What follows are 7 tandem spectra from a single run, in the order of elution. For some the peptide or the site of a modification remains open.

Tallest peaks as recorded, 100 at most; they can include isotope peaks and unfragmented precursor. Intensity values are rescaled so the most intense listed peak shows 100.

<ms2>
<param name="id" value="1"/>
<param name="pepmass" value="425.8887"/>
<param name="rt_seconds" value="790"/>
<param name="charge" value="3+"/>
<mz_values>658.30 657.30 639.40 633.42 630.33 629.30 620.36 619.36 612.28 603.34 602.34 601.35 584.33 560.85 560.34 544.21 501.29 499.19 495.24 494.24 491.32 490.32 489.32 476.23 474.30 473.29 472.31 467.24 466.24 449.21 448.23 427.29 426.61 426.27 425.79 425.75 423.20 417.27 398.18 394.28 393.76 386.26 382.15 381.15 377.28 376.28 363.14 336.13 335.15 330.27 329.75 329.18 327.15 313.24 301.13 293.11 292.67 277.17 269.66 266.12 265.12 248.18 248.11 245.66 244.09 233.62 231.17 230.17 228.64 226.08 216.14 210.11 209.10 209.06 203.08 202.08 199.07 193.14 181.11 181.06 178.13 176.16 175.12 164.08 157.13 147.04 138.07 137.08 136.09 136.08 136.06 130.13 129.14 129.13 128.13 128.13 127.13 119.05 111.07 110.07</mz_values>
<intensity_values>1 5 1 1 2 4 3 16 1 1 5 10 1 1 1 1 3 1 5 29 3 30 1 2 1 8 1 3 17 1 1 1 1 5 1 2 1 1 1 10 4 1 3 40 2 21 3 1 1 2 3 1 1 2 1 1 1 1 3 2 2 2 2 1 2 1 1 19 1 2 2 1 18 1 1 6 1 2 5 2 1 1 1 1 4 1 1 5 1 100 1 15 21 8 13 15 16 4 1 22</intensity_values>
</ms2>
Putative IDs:
1. HAGDIYENK(tmt): 0.99
Explained peaks: 110.07 H immonium, 111.07 H immonium isotope, 127.13 tag reporter, 128.13 tag reporter, 128.13 tag reporter, 129.13 tag reporter, 129.14 tag reporter, 130.13 tag reporter, 136.08 Y immonium, 137.08 Y immonium isotope, 181.11 a2, 209.10 b2, 210.11 b2 isotope, 226.08 EN-18 internal, 230.17 cleaved tag, 231.17 cleaved tag isotope, 244.09 EN internal, 245.66 y2^2+, 248.11 b3-18, 265.12 YE-28 internal, 266.12 b3, 293.11 YE internal, 363.14 b4-18, 376.28 y1, 377.28 y1 isotope, 381.15 b4, 382.15 b4 isotope, 466.24 a5, 467.24 a5 isotope, 472.31 y2-18, 473.29 y2-17, 474.30 y2-17 isotope, 476.23 b5-18, 490.32 y2, 491.32 y2 isotope, 494.24 b5, 495.24 b5 isotope, 601.35 y3-18, 602.34 y3-17, 603.34 y3-17 isotope, 619.36 y3, 620.36 y3 isotope, 629.30 a6, 657.30 b6, 658.30 b6 isotope

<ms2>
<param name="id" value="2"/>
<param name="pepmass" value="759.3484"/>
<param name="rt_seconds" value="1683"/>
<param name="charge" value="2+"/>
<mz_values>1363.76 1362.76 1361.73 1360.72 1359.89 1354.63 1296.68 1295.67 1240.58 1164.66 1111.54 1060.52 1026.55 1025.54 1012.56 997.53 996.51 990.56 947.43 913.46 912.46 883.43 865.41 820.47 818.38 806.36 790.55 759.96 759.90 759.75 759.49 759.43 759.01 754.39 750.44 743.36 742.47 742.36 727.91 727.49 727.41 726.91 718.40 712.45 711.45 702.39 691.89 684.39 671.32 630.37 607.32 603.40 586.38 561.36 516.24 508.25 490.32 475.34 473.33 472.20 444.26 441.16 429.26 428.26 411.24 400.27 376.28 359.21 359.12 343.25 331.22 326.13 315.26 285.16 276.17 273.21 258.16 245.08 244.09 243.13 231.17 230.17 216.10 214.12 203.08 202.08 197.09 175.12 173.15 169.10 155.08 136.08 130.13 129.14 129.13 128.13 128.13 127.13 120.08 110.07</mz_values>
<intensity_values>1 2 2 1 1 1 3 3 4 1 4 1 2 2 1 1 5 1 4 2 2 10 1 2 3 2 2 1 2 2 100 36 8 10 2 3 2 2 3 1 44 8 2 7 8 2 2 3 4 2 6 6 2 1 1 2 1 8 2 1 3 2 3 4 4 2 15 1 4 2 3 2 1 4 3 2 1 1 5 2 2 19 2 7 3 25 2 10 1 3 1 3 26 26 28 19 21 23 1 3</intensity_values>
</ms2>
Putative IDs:
1. VNEDLEFYSVM(ox)R: 0.85
2. something unlisted: 0.15
Explained peaks: 120.08 F immonium, 127.13 tag reporter, 128.13 tag reporter, 128.13 tag reporter, 129.13 tag reporter, 129.14 tag reporter, 130.13 tag reporter, 136.08 Y immonium, 175.12 y1, 197.09 b2-17, 214.12 b2, 258.16 y2-64, 326.13 b3-17, 441.16 b4-17, 444.26 y4-64, 508.25 y4, 607.32 y5-64, 671.32 y5, 754.39 y6-64, 818.38 y6, 883.43 y7-64, 947.43 y7, 996.51 y8-64, 1060.52 y8, 1111.54 y9-64, 1240.58 y10-64, 1354.63 y11-64

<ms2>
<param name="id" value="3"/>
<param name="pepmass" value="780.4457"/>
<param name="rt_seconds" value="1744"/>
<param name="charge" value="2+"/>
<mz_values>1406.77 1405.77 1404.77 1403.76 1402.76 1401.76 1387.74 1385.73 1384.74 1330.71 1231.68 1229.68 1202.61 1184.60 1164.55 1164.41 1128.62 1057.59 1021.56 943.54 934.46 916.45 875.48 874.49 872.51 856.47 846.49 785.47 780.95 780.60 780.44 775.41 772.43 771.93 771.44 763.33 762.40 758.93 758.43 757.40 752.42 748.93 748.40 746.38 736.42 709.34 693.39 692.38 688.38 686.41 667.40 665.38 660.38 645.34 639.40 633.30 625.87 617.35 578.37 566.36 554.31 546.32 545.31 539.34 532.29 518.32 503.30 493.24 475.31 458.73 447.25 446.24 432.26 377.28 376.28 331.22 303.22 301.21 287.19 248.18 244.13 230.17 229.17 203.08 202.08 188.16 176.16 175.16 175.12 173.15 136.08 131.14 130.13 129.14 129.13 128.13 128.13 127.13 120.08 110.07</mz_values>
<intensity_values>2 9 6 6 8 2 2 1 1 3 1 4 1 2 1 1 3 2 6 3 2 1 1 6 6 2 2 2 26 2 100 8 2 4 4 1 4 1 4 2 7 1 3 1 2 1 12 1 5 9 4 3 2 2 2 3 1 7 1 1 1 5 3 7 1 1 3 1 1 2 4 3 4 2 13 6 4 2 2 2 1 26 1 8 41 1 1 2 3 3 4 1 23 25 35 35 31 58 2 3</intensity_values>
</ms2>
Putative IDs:
1. (tmt)-TTANASVFYK(tmt): 0.99
Explained peaks: 120.08 F immonium, 127.13 tag reporter, 128.13 tag reporter, 128.13 tag reporter, 129.13 tag reporter, 129.14 tag reporter, 130.13 tag reporter, 131.14 tag reporter, 136.08 Y immonium, 230.17 cleaved tag, 303.22 a1, 331.22 b1, 376.28 y1, 377.28 y1 isotope, 432.26 b2, 475.31 a3, 503.30 b3, 539.34 y2, 617.35 b4, 660.38 a5, 686.41 y3, 688.38 b5, 757.40 b6-18, 771.44 prec-18^2+, 771.93 prec-17^2+, 772.43 prec-17^2+ isotope, 775.41 b6, 785.47 y4, 846.49 a7, 856.47 b7-18, 872.51 y5, 874.49 b7, 875.48 b7 isotope, 943.54 y6, 1021.56 b8, 1057.59 y7, 1128.62 y8, 1184.60 b9, 1229.68 y9

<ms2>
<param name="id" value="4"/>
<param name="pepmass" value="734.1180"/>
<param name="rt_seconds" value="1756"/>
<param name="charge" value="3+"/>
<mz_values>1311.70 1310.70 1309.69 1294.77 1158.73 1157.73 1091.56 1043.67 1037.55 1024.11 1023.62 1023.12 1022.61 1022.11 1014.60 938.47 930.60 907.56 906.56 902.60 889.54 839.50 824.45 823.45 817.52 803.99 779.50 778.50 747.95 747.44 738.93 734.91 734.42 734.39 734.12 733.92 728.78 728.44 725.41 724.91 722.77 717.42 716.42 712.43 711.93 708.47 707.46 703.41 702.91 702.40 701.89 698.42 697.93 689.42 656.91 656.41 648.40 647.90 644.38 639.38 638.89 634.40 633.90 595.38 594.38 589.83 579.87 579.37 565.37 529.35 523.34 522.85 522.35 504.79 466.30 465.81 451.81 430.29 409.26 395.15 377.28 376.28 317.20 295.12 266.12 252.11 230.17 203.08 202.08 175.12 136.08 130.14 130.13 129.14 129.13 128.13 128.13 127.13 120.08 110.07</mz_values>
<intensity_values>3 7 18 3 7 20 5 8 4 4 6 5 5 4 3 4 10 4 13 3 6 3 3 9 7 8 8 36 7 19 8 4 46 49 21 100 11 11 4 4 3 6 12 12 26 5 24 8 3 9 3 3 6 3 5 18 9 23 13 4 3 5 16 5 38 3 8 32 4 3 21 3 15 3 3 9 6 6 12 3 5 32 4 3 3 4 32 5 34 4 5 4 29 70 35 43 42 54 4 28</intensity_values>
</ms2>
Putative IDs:
1. (tmt)-K(tmt)TEIINHQAIAFK(tmt): 0.99
Explained peaks: 110.07 H immonium, 120.08 F immonium, 127.13 tag reporter, 128.13 tag reporter, 128.13 tag reporter, 129.13 tag reporter, 129.14 tag reporter, 130.13 tag reporter, 130.14 tag reporter, 230.17 cleaved tag, 252.11 NH internal, 266.12 HQ internal, 376.28 y1, 377.28 y1 isotope, 409.26 b3^2+, 465.81 b4^2+, 466.30 b4^2+ isotope, 522.35 b5^2+, 523.34 y2, 579.37 b6^2+, 579.87 b6^2+ isotope, 594.38 y3, 595.38 y3 isotope, 638.89 b7-18^2+, 639.38 b7-17^2+, 647.90 b7^2+, 648.40 b7^2+ isotope, 703.41 b8-17^2+, 707.46 y4, 708.47 y4 isotope, 711.93 b8^2+, 712.43 b8^2+ isotope, 728.44 prec-17^3+, 728.78 prec-17^3+ isotope, 734.12 prec^3+, 738.93 b9-17^2+, 747.44 b9^2+, 747.95 b9^2+ isotope, 778.50 y5, 779.50 y5 isotope, 803.99 b10^2+, 817.52 b3, 839.50 b11^2+, 889.54 y6-17, 902.60 a4, 906.56 y6, 907.56 y6 isotope, 930.60 b4, 1157.73 b6, 1158.73 b6 isotope

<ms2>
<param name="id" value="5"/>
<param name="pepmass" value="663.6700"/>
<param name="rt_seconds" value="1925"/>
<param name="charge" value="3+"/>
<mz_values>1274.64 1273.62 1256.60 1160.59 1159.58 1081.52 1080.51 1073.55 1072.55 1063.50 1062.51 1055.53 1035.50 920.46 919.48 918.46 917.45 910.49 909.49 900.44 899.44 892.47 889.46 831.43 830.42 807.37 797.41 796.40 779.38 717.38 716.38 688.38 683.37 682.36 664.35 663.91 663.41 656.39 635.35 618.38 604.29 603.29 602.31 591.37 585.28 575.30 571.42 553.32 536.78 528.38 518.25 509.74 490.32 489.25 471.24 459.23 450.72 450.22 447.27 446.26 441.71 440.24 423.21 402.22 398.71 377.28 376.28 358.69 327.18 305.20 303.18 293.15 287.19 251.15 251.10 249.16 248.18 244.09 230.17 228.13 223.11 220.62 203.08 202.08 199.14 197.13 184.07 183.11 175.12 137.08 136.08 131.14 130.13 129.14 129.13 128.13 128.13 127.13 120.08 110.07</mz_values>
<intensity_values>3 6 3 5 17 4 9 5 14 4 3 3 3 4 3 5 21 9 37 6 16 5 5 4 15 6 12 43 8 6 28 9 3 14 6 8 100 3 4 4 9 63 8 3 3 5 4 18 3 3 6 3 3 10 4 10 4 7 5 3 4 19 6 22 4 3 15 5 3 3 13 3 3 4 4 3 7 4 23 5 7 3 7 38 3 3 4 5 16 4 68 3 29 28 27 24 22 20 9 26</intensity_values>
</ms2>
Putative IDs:
1. (tmt)-GN(deam)SNLNSYLNELHQR: 0.99
Explained peaks: 110.07 H immonium, 127.13 tag reporter, 128.13 tag reporter, 128.13 tag reporter, 129.13 tag reporter, 129.14 tag reporter, 130.13 tag reporter, 131.14 tag reporter, 136.08 Y immonium, 137.08 Y immonium isotope, 175.12 y1, 220.62 y3^2+, 223.11 SY-28 internal, 228.13 NL internal, 230.17 cleaved tag, 244.09 NE internal, 251.10 SY internal, 251.15 LH internal, 287.19 b1, 303.18 y2, 398.71 y6^2+, 402.22 b2, 423.21 y3-17, 440.24 y3, 471.24 b3-18, 489.25 b3, 536.78 y8^2+, 553.32 y4, 575.30 a4, 585.28 b4-18, 603.29 b4, 604.29 b4 isotope, 682.36 y5, 683.37 y5 isotope, 688.38 a5, 716.38 b5, 717.38 b5 isotope, 779.38 y6-17, 796.40 y6, 797.41 y6 isotope, 830.42 b6, 831.43 b6 isotope, 889.46 a7, 892.47 y7-17, 899.44 b7-18, 909.49 y7, 910.49 y7 isotope, 917.45 b7, 918.46 b7 isotope, 1055.53 y8-17, 1062.51 b8-18, 1072.55 y8, 1073.55 y8 isotope, 1080.51 b8, 1081.52 b8 isotope, 1159.58 y9, 1160.59 y9 isotope, 1256.60 y10-17, 1273.62 y10

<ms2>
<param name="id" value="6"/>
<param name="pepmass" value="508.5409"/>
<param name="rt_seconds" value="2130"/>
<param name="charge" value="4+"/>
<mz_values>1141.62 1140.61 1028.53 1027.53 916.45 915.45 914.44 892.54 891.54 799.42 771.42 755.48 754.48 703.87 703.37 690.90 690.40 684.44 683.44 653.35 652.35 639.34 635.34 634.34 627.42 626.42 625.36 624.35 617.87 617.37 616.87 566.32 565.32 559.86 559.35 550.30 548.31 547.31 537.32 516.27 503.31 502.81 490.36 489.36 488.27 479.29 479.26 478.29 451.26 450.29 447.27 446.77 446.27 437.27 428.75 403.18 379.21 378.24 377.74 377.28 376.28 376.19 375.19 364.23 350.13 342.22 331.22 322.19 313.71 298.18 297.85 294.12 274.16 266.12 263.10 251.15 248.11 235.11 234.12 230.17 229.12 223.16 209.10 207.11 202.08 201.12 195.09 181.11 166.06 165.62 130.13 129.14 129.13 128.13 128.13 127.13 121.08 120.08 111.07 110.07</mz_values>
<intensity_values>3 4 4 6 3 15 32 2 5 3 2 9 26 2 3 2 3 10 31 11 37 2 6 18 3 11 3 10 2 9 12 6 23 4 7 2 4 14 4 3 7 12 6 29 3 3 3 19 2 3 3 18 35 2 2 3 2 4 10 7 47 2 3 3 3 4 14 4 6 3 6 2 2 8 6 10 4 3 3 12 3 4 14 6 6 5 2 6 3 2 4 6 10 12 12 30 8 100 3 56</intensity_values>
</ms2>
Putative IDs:
1. (tmt)-TFSSFDLLHAGHIK(tmt): 0.99
Explained peaks: 110.07 H immonium, 111.07 H immonium isotope, 120.08 F immonium, 121.08 F immonium isotope, 127.13 tag reporter, 128.13 tag reporter, 128.13 tag reporter, 129.13 tag reporter, 129.14 tag reporter, 130.13 tag reporter, 181.11 HA-28 internal, 195.09 GH internal, 201.12 DL-28 internal, 207.11 FS-28 internal, 209.10 HA internal, 223.16 LH-28 internal, 229.12 DL internal, 230.17 cleaved tag, 235.11 FS internal, 251.15 LH internal, 263.10 FD internal, 266.12 HAG internal, 297.85 y6^3+, 298.18 y6^3+ isotope, 313.71 y3^2+, 322.19 LHA internal, 331.22 b1, 342.22 y4^2+, 350.13 SFD internal, 364.23 LLH internal, 376.19 FDL internal, 376.28 y1, 377.28 y1 isotope, 377.74 y5^2+, 378.24 y5^2+ isotope, 379.21 LHAG internal, 403.18 HAGH internal, 446.27 y6^2+, 446.77 y6^2+ isotope, 447.27 y6^2+ 2nd isotope, 450.29 a2, 478.29 b2, 479.26 DLLH internal, 479.29 b2 isotope, 489.36 y2, 490.36 y2 isotope, 502.81 y7^2+, 503.31 y7^2+ isotope, 537.32 a3, 547.31 b3-18, 548.31 b3-18 isotope, 559.35 y8^2+, 559.86 y8^2+ isotope, 565.32 b3, 566.32 b3 isotope, 616.87 y9^2+, 617.37 y9^2+ isotope, 617.87 y9^2+ 2nd isotope, 624.35 a4, 625.36 a4 isotope, 626.42 y3, 627.42 y3 isotope, 634.34 b4-18, 635.34 b4-18 isotope, 639.34 b9^2+, 652.35 b4, 653.35 b4 isotope, 683.44 y4, 684.44 y4 isotope, 690.40 y10^2+, 690.90 y10^2+ isotope, 703.37 b11^2+, 703.87 b11^2+ isotope, 754.48 y5, 755.48 y5 isotope, 771.42 a5, 799.42 b5, 891.54 y6, 892.54 y6 isotope, 914.44 b6, 915.45 b6 isotope, 916.45 b6 2nd isotope, 1027.53 b7, 1028.53 b7 isotope, 1140.61 b8, 1141.62 b8 isotope

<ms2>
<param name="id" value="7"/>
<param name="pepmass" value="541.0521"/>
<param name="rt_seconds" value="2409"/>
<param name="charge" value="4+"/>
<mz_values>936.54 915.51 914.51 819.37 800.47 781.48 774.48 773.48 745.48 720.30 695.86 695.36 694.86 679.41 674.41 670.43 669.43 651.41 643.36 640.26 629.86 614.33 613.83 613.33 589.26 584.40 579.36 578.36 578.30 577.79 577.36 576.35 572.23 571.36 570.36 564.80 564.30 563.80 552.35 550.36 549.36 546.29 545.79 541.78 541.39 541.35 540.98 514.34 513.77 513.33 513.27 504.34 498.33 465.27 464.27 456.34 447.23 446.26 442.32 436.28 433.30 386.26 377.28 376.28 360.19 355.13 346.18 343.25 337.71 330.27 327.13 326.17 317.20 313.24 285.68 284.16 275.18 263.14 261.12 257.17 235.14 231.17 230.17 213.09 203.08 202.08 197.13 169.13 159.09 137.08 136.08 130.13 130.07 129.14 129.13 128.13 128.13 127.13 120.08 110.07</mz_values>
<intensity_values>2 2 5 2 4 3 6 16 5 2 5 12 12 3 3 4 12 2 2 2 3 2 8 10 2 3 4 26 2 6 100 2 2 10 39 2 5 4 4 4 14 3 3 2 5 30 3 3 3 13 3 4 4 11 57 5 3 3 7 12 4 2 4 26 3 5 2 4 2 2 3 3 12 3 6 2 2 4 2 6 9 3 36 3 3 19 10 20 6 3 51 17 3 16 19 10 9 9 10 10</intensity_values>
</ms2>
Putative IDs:
1. (tmt)-SFIPVYVTE(-h2o)NMVGHK(tmt): 0.65
2. (tmt)-SFIPVYVT(-h2o)ENMVGHK(tmt): 0.25
Explained peaks (first sequence): 110.07 H immonium, 120.08 F immonium, 127.13 tag reporter, 128.13 tag reporter, 128.13 tag reporter, 129.13 tag reporter, 129.14 tag reporter, 130.13 tag reporter, 136.08 Y immonium, 137.08 Y immonium isotope, 169.13 PV-28 internal, 197.13 PV internal, 213.09 TE(-h2o) internal, 230.17 cleaved tag, 231.17 cleaved tag isotope, 235.14 VY-28 internal, 257.17 y2^2+, 263.14 VY internal, 285.68 y3^2+, 317.20 b1, 327.13 TE(-h2o)N internal, 360.19 PVY internal, 376.28 y1, 377.28 y1 isotope, 436.28 a2, 446.26 b2-18, 464.27 b2, 465.27 b2 isotope, 513.27 y7^2+, 513.33 y2, 513.77 y7^2+ isotope, 514.34 y2 isotope, 549.36 a3, 550.36 a3 isotope, 552.35 y3-18, 563.80 y8^2+, 564.30 y8^2+ isotope, 564.80 y8^2+ 2nd isotope, 570.36 y3, 571.36 y3 isotope, 577.36 b3, 578.36 b3 isotope, 579.36 b3 2nd isotope, 613.33 y9^2+, 613.83 y9^2+ isotope, 614.33 y9^2+ 2nd isotope, 651.41 y4-18, 669.43 y4, 670.43 y4 isotope, 674.41 b4, 694.86 y10^2+, 695.36 y10^2+ isotope, 695.86 y10^2+ 2nd isotope, 745.48 a5, 773.48 b5, 774.48 b5 isotope, 800.47 y5, 914.51 y6, 915.51 y6 isotope, 936.54 b6

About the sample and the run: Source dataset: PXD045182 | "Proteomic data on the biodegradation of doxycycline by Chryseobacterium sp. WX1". Origin (species): Chryseobacterium sp. P567. Digest: trypsin. MS instrument: Orbitrap Exploris 480 | fragmentation: HCD.